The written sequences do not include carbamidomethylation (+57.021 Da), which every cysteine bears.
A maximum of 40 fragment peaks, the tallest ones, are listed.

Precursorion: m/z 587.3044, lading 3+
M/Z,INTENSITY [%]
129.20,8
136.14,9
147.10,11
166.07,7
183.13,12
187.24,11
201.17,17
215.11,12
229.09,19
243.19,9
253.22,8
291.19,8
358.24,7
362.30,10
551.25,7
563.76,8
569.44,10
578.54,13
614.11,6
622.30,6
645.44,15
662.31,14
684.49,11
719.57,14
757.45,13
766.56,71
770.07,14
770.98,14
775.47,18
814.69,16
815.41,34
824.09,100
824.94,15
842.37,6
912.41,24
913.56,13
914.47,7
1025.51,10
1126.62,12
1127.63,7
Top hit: IDGGQYTLHLSNVAGSK
Estimated probability: 0.99
Mods: none
Molecular formula: C76H122N22O26
Backbone bonds with an ion: 11 of 16
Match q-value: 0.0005
Source protein: Titin isoform X1 (ttn.2, A0AC58GHF7)
Taxon: Danio rerio
Neutral mass: 1758.891 Da
Fragment annotation: 136.14 (immonium Y), 147.10 (y1), 201.17 (a2), 229.09 (b2), 291.19 (y3), 362.30 (y4), 563.76 (y11 2+), 645.44 (y12 2+), 662.31 (y7), 757.45 (y8-H2O or y15-H2O 2+), 766.56 (y15 2+), 775.47 (y8), 824.09 (y16 2+), 912.41 (y9), 913.56 (y9 isotope), 1025.51 (y10), 1126.62 (y11), 1127.63 (y11 isotope)

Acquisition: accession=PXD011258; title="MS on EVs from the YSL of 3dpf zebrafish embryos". The sample was obtained from Danio rerio. The proteins were cleaved with trypsin. Peptides were fragmented with HCD and the spectra were recorded on LTQ Orbitrap. The fragment scans are low resolution (about ±0.5 m/z).